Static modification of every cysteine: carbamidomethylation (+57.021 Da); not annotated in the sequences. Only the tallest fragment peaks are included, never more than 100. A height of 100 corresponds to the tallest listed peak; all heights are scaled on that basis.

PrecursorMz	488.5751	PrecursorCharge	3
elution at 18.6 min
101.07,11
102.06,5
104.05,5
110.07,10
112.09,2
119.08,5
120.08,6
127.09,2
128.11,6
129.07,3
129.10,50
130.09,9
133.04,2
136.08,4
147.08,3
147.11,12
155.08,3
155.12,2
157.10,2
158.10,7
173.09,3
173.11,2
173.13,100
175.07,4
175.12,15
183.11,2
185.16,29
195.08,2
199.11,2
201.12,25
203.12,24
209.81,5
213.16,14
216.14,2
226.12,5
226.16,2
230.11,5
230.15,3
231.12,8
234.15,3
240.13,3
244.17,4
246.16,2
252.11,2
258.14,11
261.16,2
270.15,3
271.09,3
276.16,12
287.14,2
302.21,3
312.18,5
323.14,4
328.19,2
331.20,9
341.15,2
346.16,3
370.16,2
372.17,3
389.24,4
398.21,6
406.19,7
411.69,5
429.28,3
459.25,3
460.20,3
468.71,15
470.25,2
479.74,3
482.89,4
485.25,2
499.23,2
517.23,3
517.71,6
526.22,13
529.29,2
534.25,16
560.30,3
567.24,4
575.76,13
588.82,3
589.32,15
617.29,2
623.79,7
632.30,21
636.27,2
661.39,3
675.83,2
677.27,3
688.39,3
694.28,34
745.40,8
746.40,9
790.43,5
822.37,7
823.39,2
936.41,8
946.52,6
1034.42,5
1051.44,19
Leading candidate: TVLVDNKCQCAR [confident, 99%]
Error: +1.0 ppm | Share of listed intensity explained: 51% | Observed mass: 1462.703 Da | Residues the ladder does not order: T1-V2
Assigned peaks: imm(Q) 101.07, imm(R-NH3) 112.09, imm(C(cam)) 133.04, a2+ 173.13, y1+ 175.12, b2-H2O+ 183.11, int. VL-CO 185.16, b2+ 201.12, int. VL 213.16, y2+ 246.16, int. LVD 328.19, y3+ 406.19, y6++ 411.69, y7-NH3++ 460.20, y7++ 468.71, y8-NH3++ 517.71, y8++ 526.22, y4+ 534.25, y9-NH3++ 567.24, y9++ 575.76, y10-NH3++ 623.79, y10++ 632.30, y5+ 694.28, y6+ 822.37, y7+ 936.41, y8-NH3+ 1034.42, y8+ 1051.44

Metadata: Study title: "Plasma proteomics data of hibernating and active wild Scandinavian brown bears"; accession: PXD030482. In terms of species, the sample is from Ursus arctos arctos. EDTA plasma denatured with deoxycholate, reduced, alkylated, 50K MWCO filtration, permeate trypsin digested, StageTip desalted; nanoLC (C18, 60 min gradient) Q Exactive HF, data-dependent top-20 HCD, positive mode. Sample conditions: material: blood plasma (EDTA); extract: 50K MWCO filter permeate. Proteins were cut into peptides with trypsin. The spectra come from Q Exactive HF, and fragmentation was by HCD.